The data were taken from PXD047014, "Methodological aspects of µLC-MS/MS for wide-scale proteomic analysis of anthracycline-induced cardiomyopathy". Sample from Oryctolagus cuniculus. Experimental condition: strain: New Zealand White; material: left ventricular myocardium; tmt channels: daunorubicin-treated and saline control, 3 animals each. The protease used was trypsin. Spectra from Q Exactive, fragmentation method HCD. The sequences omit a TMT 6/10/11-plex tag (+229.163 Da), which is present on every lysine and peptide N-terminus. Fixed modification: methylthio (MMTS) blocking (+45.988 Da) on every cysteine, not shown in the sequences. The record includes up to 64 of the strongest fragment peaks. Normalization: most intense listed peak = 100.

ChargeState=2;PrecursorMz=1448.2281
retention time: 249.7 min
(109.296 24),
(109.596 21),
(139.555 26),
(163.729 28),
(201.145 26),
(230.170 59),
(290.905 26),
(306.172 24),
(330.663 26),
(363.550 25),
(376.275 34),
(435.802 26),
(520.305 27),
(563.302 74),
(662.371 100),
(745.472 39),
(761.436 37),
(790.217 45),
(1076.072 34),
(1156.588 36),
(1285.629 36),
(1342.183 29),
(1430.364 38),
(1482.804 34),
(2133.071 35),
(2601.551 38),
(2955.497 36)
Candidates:
1. GFEVVYMTEPIDEYCVQQLK (highly likely)
PTMs: only the fixed ones
Chemical formula: C125[13C]8H205N25[15N]2O38S3
Cleavages seen: 7 of 19
Observed mass: 2894.442 Da
Peak assignments: y1 at 376.275 | y4 at 745.472 | b3 at 563.302 | b4 at 662.371 | b5 at 761.436 | b8 at 1156.588 | b9 at 1285.629 | tag ion at 230.170